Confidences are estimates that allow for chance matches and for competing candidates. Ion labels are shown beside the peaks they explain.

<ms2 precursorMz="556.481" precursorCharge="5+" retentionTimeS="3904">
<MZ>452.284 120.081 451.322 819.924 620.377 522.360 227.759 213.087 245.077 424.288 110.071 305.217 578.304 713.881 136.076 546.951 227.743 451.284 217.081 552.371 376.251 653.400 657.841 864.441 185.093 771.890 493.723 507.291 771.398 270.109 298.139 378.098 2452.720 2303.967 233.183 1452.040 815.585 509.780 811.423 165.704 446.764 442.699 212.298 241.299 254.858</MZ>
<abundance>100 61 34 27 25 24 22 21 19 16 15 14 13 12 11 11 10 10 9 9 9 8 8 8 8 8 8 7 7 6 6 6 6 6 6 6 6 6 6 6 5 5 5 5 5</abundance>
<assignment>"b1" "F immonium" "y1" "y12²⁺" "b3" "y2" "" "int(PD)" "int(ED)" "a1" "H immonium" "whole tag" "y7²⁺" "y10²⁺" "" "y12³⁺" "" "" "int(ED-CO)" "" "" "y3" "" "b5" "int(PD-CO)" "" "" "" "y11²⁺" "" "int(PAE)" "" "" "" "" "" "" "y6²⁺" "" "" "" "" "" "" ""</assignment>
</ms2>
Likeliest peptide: (+304.21)-FPAEDEFPDLSAHNNHMAK(+304.21)
ID confidence: 0.99
Alternative assignments: none in contention
Calculated mass: 2777.3728 Da; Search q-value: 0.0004; Stretches of unproven order: P2-A3, E4-D5, E6-F7, L10-A12, N14-H16

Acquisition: Sample species: Homo sapiens. Experimental condition: material: cells. Enzyme used for proteolysis: trypsin. Ions fragmented via HCD.